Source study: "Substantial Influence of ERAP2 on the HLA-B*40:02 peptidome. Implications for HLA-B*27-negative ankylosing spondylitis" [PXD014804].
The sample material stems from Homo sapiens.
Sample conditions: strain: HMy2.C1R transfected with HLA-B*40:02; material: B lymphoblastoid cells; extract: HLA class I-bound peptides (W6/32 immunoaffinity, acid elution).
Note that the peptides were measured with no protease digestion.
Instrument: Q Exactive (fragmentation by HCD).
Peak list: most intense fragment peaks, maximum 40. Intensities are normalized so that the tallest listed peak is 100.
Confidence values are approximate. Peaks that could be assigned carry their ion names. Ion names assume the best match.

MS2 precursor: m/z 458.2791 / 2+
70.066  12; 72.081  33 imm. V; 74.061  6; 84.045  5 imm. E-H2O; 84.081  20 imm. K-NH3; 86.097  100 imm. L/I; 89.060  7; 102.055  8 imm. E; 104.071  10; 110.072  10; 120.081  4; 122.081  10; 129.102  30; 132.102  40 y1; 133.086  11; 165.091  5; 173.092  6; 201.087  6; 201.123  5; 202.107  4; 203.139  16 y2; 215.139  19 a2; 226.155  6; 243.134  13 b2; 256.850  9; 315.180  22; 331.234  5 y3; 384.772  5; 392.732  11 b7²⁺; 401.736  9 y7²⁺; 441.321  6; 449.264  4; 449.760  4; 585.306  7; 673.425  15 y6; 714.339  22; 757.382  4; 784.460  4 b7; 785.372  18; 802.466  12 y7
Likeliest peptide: IEDKVKAL [medium] or LEDKVKAL [very low]
These differ only by I and L, which have the same mass.
Measured neutral mass: 914.544 Da